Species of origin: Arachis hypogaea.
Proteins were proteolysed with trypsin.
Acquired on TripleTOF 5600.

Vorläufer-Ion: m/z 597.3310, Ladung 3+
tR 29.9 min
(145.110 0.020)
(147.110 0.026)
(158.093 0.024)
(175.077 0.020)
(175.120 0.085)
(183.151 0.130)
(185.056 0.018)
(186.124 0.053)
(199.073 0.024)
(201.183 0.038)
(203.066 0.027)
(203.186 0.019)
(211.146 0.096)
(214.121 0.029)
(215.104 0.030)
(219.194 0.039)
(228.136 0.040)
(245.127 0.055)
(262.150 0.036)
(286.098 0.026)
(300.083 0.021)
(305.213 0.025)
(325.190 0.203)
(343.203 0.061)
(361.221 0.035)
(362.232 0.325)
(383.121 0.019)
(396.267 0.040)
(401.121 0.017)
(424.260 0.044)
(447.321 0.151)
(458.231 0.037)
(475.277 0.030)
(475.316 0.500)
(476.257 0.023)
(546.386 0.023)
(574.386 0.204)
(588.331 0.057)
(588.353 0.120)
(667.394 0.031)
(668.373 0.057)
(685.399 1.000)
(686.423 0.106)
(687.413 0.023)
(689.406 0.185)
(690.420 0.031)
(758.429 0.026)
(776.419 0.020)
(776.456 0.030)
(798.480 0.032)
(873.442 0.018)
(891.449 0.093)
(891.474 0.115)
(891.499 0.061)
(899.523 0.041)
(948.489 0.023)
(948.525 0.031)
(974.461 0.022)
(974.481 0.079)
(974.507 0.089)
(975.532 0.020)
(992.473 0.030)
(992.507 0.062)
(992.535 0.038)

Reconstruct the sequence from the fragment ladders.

The neutral mass of the precursor (m/z 597.3310, 3+) is 1788.971 Da.

From a start of water plus a proton (19.018), the y ions read from the C-terminal end:
y1 175.120: +156.102 = R
y2 262.150: +87.030 = S
y3 361.221: +99.071 = V
y5 588.353: +227.132 = a gap that could be A + R, or L/I + N, or Q + V
y6 685.399: +97.046 = P
y7 798.480: +113.081 = L/I
y8 899.523: +101.043 = T
Delta mass, final y ion to intact peptide (MH+): 890.46 = unidentified residues

b series (read from the N-terminus; start 1.007, a proton):
b1 362.232: +361.225 = G with the terminal +304.21
b2 475.316: +113.084 = L/I
b3 574.386: +99.070 = V
b4 689.406: +115.020 = D
b5 776.456: +87.050 = S
b6 891.474: +115.018 = D
b7 992.507: +101.033 = T

Reading, N- to C-terminus: [iTRAQ8plex]-GLVDSDTLP<gap 227.132>VSR (unresolved stretches are given as masses). Mass does not tell L from I, so L stands for either.

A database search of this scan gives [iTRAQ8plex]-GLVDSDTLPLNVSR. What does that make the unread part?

LN accounts for the 227.132 gap (calc. 227.127).
Whole peptide: calculated 1788.989 Da, measured 1788.971.

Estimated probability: 99%
Peak identities: 685.399 y6 | 475.316 b2 | 362.232 b1 | 574.386 b3 | 689.406 b4 | 447.321 a2 | 183.151 internal LP-CO | 588.353 y5 | 891.474 b6 | 211.146 internal LP | 974.507 b7-H2O | 175.120 y1 | 992.507 b7 | 343.203 y6^2 | 668.373 y6-NH3 | 245.127 y2-NH3 | 899.523 y8 | 228.136 internal LN | 458.231 y4-NH3 | 262.150 y2 | 361.221 y3 | 798.480 y7 | 667.394 y6-H2O | 215.104 internal VD | 776.456 b5 | 203.066 internal DS | 758.429 b5-H2O | 305.213 intact tag | 158.093 y1-NH3 | 546.386 a3 | 185.056 internal DS-H2O